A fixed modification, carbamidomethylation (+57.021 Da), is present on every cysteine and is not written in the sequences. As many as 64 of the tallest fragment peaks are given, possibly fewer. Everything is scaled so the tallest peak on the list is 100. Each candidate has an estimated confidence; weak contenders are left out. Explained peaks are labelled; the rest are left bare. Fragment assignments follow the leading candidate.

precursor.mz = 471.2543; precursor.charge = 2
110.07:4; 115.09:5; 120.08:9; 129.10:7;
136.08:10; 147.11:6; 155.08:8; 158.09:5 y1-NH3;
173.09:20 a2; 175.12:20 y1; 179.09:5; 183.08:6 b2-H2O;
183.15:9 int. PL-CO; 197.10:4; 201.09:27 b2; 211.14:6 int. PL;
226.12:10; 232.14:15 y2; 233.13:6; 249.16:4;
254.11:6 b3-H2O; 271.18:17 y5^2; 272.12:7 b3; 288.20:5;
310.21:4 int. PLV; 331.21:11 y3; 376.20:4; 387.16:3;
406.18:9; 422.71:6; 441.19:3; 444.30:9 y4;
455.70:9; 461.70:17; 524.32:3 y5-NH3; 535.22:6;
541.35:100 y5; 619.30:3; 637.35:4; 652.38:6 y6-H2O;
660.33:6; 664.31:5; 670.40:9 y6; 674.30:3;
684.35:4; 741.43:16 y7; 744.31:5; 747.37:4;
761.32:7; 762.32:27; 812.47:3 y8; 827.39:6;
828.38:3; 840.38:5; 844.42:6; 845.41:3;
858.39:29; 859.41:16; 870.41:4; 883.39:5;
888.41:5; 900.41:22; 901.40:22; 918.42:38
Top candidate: EAAEPLVGR
ID confidence: confident, 99%
PTMs: none
Formula: C40H68N12O14
Calculated monoisotopic mass: 940.4978 Da
Mass error: -4.0 ppm
Explained intensity: 44%
Bond coverage: 8 of 8
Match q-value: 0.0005
Measured neutral mass: 940.494 Da

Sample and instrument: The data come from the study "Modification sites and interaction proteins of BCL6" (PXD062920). The origin of the sample is Homo sapiens. The study maps post-translational modification sites of the transcriptional repressor BCL6 and identifies its interacting proteins. BCL6 immunocomplexes were separated by gel, and the BCL6 band was excised and analysed by mass spectrometry. Sample details: material: BCL6 immunocomplex gel band; extract: BCL6 immunoprecipitation, in-gel trypsin digest; treatment: bait: BCL6. Digestion protease: trypsin. MS instrument: Orbitrap Fusion Lumos | fragmentation: HCD.